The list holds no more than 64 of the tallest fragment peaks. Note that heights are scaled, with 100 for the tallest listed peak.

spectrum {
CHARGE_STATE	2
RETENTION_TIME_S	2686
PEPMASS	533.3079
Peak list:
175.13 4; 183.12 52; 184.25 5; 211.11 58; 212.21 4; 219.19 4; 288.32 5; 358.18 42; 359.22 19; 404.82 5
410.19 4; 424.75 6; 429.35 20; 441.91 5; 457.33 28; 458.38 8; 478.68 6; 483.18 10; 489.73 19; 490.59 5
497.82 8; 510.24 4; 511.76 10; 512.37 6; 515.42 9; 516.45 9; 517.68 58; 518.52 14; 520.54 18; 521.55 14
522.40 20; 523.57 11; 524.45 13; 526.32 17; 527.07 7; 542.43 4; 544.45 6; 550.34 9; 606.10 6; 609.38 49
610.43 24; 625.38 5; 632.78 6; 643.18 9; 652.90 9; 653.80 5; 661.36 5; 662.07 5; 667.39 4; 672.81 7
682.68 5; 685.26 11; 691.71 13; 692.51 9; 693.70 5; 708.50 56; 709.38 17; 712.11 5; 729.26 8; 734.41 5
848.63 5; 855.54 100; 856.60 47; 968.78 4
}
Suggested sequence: PLFVSYALR
P(correct): 99%
Calculated mass: 1064.6019 Da | Backbone bonds with an ion: 7 of 8 | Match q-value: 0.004 | Protein: Polyadenylate-binding protein (Tb09.211.2150, Q38DU2) | Protein positions: 359-367 | Species: Trypanosoma brucei
Fragment matches: 855.54 -> y7, 211.11 -> b2, 708.50 -> y6, 183.12 -> a2, 609.38 -> y5, 856.60 -> y7 13C, 358.18 -> b3, 457.33 -> b4, 610.43 -> y5 13C, 522.40 -> y4, 429.35 -> a4, 709.38 -> y6 13C, 526.32 -> b5-H2O, 524.45 -> precursor-H2O(2+), 458.38 -> b4 13C, 544.45 -> b5, 288.32 -> y2, 175.13 -> y1, 968.78 -> y8

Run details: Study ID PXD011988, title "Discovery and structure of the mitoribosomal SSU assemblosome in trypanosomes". This one is from Trypanosoma brucei brucei TREU927. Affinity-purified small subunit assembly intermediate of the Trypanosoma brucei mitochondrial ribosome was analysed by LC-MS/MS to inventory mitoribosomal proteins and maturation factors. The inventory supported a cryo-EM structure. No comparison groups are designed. Sample conditions: strain: TREU927; material: affinity-purified mitoribosomal small subunit assembly intermediate. The sample was digested using trypsin. Data acquired on LTQ Orbitrap Elite. Low-resolution MS/MS; allow 0.5 m/z on fragment masses.